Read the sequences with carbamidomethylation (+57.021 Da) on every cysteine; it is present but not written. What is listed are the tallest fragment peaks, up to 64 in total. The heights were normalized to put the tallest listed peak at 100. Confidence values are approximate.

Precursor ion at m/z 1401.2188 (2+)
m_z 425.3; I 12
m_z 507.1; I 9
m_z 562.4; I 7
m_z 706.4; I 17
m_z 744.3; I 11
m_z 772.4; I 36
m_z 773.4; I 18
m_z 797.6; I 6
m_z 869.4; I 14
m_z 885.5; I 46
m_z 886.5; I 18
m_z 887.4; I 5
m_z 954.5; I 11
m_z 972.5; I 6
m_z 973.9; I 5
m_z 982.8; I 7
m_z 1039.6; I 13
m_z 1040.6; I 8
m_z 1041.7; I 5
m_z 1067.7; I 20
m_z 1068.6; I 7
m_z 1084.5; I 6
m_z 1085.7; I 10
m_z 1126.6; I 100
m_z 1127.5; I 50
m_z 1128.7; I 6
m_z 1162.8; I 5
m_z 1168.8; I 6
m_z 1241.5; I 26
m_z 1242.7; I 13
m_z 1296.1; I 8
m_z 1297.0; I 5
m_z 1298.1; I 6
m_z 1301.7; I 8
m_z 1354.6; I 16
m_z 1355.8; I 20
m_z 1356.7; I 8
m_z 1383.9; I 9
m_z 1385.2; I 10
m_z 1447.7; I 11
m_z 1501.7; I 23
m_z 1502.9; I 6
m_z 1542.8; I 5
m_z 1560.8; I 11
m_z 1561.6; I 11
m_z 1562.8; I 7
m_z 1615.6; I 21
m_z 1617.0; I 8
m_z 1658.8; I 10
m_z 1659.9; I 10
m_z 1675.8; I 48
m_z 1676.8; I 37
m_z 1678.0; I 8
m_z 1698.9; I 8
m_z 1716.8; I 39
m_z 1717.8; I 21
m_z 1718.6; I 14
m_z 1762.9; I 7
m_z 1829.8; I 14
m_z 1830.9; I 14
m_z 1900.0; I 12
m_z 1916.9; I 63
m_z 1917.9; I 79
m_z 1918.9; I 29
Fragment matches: 706.4 [y6+] | 869.4 [y7+ +Y] | 1039.6 [y9+ +GL] | 1126.6 [y10+ +S] | 1241.5 [y11+ +D] | 1354.6 [y12+ +L] | 1501.7 [y13+ +F] | 1615.6 [y14+ +N] | 1716.8 [y15+ +T] | 1829.8 [y16+ +L] | 1916.9 [y17+ +S] | 1084.5 [y19++ +HI] | 1296.1 [y23++] | 507.1 [b5+] | 772.4 [b7+ +QH] | 885.5 [b8+ +I] | 972.5 [b9+ +S] | 1085.7 [b10+ +L] | 1447.7 [b13+ +TNF] | 1560.8 [b14+ +L] | 1675.8 [b15+ +D] | 1762.9 [b16+ +S] | 1698.9 [y15-H2O+] | 1900.0 [y17-NH3+] | 954.5 [b9-H2O+] | 1542.8 [b14-H2O+] | 1658.8 [b15-NH3+] | 744.3 [a7+] | 773.4 [b7+ isotope] | 886.5 [b8+ isotope] | 1040.6 [y9+ isotope] | 1127.5 [y10+ isotope] | 1242.7 [y11+ isotope] | 1502.9 [y13+ isotope] | 1561.6 [b14+ isotope] | 1659.9 [b15-NH3+ isotope] | 1676.8 [b15+ isotope] | 1717.8 [y15+ isotope] | 1830.9 [y16+ isotope] | 1917.9 [y17+ isotope]
Suggested sequence: [Gln->pyro-Glu]-QVPQAQHISLTNFLDSGLYTSLTER
Posterior probability: 0.99
Mods: cyclisation to pyroglutamate on the N-terminus | Calculated monoisotopic mass: 2800.4032 Da | Backbone bonds with an ion: 15 of 24 | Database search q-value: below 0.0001 | Precursor neutral mass: 2800.423 Da | Residues the ladder does not order: Q1-V2, P3-A5, G17-L18, T20-R25

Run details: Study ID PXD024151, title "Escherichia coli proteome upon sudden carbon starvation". Sample: Escherichia coli. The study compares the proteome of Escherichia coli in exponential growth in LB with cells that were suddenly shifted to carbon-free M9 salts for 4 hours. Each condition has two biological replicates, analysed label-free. Sample conditions: material: cells. Proteins were digested with trypsin. Instrument used: LTQ Orbitrap Elite. Fragmentation used: CID. Fragment masses are of low resolution, good to about 0.5 m/z.